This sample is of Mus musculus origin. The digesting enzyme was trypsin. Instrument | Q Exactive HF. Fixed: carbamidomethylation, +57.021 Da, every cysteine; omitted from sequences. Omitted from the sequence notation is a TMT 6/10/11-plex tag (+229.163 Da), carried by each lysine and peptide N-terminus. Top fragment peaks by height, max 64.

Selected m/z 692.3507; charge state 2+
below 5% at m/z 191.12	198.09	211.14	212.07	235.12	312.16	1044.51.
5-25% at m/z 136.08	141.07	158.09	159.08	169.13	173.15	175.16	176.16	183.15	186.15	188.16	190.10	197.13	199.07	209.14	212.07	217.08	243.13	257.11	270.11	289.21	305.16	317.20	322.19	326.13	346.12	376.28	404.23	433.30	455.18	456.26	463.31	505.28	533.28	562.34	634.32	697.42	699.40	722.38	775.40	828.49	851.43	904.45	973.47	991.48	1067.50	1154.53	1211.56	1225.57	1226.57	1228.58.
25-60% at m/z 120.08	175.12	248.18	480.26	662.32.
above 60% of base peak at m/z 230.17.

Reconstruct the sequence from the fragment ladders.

With m/z 692.3507 and charge 2+, the precursor has a neutral mass of 1382.687 Da.

y series | from C-terminus | start H2O + H+ (19.018):
y1 175.12: +156.10 = R
y2 322.19: +147.07 = F
y4 480.26: +158.07 = a gap consistent with A + S, or G + T
y6 722.38: +242.12 = a gap consistent with E + L/I, or N + Q
y7 851.43: +129.05 = E
y9 1067.50: +216.07 = a gap consistent with D + T, or E + S
MH+ - last y ion: 316.19 = S with the terminal +229.16

b-ion series, N-terminus onward, starting at 1.007 (a proton):
b1 317.20: +316.19 = S with the terminal +229.16
b2 404.23: +87.03 = S
b3 533.28: +129.05 = E
b4 662.32: +129.04 = E
b5 775.40: +113.08 = L/I
b6 904.45: +129.05 = E
b7 991.48: +87.03 = S
Taking water and the last b ion from MH+ leaves 374.20 = a gap, left open

Across the two ladders, b 991.48 to the complement of y 322.19: 71.03 = A

The matched peptide reads SSEEIESAFR and has a calculated mass of 1382.688 Da. These steps cannot tell L from I.

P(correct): 99%
Interpreted peaks: [(175.12, "y1"), (322.19, "y2"), (480.26, "y4"), (722.38, "y6"), (851.43, "y7"), (1067.50, "y9"), (317.20, "b1"), (404.23, "b2"), (533.28, "b3"), (662.32, "b4"), (775.40, "b5"), (904.45, "b6"), (991.48, "b7"), (158.09, "y1-NH3"), (305.16, "y2-NH3"), (973.47, "b7-H2O"), (1044.51, "b8-H2O"), (289.21, "a1"), (505.28, "a3"), (634.32, "a4"), (141.07, "internal SA-H2O"), (159.08, "internal SA"), (199.07, "internal SE-H2O"), (217.08, "internal SE"), (243.13, "internal EI"), (346.12, "internal SEE"), (120.08, "immonium F"), (230.17, "intact tag")]